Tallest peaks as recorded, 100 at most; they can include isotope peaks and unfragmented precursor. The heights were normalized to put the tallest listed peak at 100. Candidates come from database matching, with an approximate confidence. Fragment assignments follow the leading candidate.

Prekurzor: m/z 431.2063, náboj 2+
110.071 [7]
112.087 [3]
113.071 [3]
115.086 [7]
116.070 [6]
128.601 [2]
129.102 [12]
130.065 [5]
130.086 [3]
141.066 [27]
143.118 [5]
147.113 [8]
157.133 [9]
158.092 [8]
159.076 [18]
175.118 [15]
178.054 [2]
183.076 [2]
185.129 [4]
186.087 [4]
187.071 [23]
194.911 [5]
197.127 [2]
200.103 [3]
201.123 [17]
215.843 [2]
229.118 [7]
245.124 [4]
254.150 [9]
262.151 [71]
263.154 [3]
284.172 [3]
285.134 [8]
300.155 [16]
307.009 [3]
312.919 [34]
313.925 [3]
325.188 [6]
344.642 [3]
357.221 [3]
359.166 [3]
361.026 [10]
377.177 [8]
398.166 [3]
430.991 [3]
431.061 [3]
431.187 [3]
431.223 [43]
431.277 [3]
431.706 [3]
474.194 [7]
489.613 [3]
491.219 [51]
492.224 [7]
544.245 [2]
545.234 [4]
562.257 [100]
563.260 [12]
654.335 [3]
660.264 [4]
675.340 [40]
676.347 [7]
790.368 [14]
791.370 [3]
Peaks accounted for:
  112.087 Imm-R-17
  157.133 internal LA-28
  158.092 y1-17
  159.076 a2
  175.118 y1
  185.129 internal LA
  186.087 internal AN
  187.071 b2
  201.123 internal DL-28
  229.118 internal DL
  245.124 y2-17
  262.151 y2
  263.154 y2 13C
  300.155 b3
  359.166 y3-18
  377.177 y3
  474.194 y4-17
  491.219 y4
  492.224 y4 13C
  544.245 y5-18
  545.234 y5-17
  562.257 y5
  563.260 y5 13C
  675.340 y6
  676.347 y6 13C
  790.368 y7
  791.370 y7 13C
Proposed sequence: ADLANDSR (prob. 99%)
Chemical formula: C33H56N12O15; Monoisotopic mass: 860.3988 Da; Precursor mass error: -0.9 ppm; Intensity explained: 65%; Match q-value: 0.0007; Observed mass: 860.398 Da; Order not fixed by the main ion series: none

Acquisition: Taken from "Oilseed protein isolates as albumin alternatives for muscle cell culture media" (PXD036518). Peptides were produced with trypsin as the protease. Instrument: Orbitrap Exploris 480, HCD.